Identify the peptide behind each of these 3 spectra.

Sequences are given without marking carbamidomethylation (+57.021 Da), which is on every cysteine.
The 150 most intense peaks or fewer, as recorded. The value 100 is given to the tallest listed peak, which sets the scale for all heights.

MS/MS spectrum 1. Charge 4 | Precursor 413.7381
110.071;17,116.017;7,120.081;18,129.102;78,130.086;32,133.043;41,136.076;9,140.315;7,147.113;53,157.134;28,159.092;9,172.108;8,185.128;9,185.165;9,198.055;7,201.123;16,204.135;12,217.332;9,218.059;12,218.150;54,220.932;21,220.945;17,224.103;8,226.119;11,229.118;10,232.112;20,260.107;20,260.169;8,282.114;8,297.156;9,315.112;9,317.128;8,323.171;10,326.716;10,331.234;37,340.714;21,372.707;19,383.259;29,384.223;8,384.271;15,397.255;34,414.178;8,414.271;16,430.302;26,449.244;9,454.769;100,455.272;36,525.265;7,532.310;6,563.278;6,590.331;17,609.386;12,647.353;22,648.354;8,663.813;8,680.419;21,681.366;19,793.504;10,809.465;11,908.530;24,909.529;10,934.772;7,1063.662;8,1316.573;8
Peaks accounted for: y1-H2O+ 129.102; y1-NH3+ 130.086; Imm-C(cam) 133.043; y1+ 147.113; internal AL-CO 157.134; internal AL 185.128; y2-NH3+ 201.123; internal GC 218.059; y2+ 218.150; internal PGA 226.119; internal LD 229.118; internal CV-CO 232.112; internal CV 260.107; internal PGAA 297.156; internal PGC 315.112; internal GCV 317.128; y3+ 331.234; b7++ 340.714; y7++ 372.707; b3+ 384.271; b8++ 397.255; internal PGCV 414.178; y4+ 430.302; b9++ 454.769; b9++ isotope 455.272; internal PGAALD 525.265; y5+ 590.331; b6+ 609.386; y6+ 647.353; y6+ isotope 648.354; b7+ 680.419; b8+ 793.504; b9+ 908.530; b9+ isotope 909.529
Candidate: VKRPGAALDPGCVIAK, high
Share of listed intensity explained: 72%
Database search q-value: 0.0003

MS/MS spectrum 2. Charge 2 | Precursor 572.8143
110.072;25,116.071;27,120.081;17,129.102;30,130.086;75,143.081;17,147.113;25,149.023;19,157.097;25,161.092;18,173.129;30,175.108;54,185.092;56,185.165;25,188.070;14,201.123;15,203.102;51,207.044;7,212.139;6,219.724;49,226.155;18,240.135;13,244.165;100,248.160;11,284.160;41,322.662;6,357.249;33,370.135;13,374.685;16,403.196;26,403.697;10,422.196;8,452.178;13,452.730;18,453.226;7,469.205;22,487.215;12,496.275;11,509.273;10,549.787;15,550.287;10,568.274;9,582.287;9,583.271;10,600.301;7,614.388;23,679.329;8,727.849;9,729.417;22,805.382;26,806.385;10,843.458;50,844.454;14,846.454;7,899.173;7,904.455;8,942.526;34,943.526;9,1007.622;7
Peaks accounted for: y1-H2O+ 129.102; y1-NH3+ 130.086; y1+ 147.113; internal TV-CO 173.129; a2+ 175.108; b2-H2O+ 185.092; internal TV 201.123; b2+ 203.102; y2-H2O+ 226.155; y2+ 244.165; b3-H2O+ 284.160; y3+ 357.249; y6+ 614.388; y7+ 729.417; y8+ 843.458; y8+ isotope 844.454; y9+ 942.526; y9+ isotope 943.526
Candidate: TTVNN(+0.98)GTVLPK, high
Share of listed intensity explained: 54%
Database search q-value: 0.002

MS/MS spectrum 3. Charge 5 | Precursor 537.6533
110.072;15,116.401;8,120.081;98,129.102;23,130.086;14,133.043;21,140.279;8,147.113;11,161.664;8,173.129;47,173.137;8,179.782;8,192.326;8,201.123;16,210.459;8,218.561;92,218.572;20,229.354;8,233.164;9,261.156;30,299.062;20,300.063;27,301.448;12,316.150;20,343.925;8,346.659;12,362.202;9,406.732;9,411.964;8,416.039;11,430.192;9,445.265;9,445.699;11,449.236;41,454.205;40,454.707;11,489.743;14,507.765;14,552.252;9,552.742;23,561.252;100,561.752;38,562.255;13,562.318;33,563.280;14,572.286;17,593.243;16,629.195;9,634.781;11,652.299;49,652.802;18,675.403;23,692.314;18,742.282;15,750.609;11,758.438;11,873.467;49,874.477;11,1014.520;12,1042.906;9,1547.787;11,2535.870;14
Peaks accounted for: Imm-H 110.072; Imm-F 120.081; y1-H2O+ 129.102; y1-NH3+ 130.086; Imm-C(cam) 133.043; y1+ 147.113; internal VT-CO 173.129; internal VT 201.123; y3+ 261.156; b7++ 346.659; y4+ 362.202; y8++ 406.732; internal TNVD 430.192; y5+ 449.236; b9++ 454.205; b9++ isotope 454.707; y10++ 507.765; b11-H2O++ 552.252; b11-NH3++ 552.742; b11++ 561.252; b11++ isotope 561.752; b11++ 2nd isotope 562.255; y6+ 562.318; y11-H2O++ 563.280; y11++ 572.286; b6+ 593.243; b12++ 634.781; y12++ 652.299; y12++ isotope 652.802; y7+ 675.403; b7+ 692.314; y10+ 1014.520
Candidate: SGHSSHVTNVDFLCEDSHLISTGGK, high
Share of listed intensity explained: 64%
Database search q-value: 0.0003

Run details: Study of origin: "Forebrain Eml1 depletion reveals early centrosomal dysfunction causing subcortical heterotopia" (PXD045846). Species: Mus musculus. Experimental condition: strain: Neuro2A; material: cells; genotype: BioID-EML1 T243A mutant; treatment: biotin; dose: 0.05 mM; extract: streptavidin pull-down of biotinylated proteins. enzyme=trypsin. The fragmentation method was HCD, and the measurements were made on Q Exactive.